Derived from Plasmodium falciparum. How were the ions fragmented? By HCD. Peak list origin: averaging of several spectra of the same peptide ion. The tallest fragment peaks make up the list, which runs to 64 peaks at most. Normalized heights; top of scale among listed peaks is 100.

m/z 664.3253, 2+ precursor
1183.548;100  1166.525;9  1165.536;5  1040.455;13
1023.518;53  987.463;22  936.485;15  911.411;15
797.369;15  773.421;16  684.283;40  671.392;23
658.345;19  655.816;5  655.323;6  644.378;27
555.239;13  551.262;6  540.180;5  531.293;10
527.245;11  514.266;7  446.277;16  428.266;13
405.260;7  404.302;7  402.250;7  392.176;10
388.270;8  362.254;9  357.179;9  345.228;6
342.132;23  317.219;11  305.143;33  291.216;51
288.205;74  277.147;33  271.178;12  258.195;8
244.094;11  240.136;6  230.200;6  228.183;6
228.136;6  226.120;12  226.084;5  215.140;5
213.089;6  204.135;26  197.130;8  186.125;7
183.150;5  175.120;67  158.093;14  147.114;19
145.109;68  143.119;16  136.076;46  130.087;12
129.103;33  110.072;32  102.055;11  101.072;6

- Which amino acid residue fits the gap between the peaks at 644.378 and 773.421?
  The residue matching the gap of 129.043 is glutamate (E), residue mass 129.043.

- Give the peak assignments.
  y1 +R (175.120), y2 +I (288.205), y4 +NE (531.293), y5 +L (644.378), y6 +E (773.421), y7 +Y (936.485), y8 +S (1023.518), b1 +[iTRAQ4plex]-C[Carbamidomethyl] (305.143), b2 +S (392.176), b3 +Y (555.239), b4 +E (684.283), b5 +L (797.369), b6 +N (911.411), b7 +E (1040.455), y1-NH3 (158.093), y2-NH3 (271.178), y4-NH3 (514.266), a1 (277.147), a3 (527.245), prec-H2O^2 (655.323), prec-NH3^2 (655.816), internal NE-H2O (226.084), internal LN (228.136), internal NE (244.094), internal ELN (357.179), immonium E (102.055), immonium Y (136.076), whole tag (145.109)

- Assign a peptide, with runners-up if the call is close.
  - [iTRAQ4plex]-C[Carbamidomethyl]SYELNEIR - 0.99

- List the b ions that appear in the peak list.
  b1, b2, b3, b4, b5, b6 and b7.

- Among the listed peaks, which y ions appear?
  y1, y2, y4, y5, y6, y7 and y8.

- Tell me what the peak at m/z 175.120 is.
  Peak m/z 175.120 -> y1: the last residue (R), charge 1+.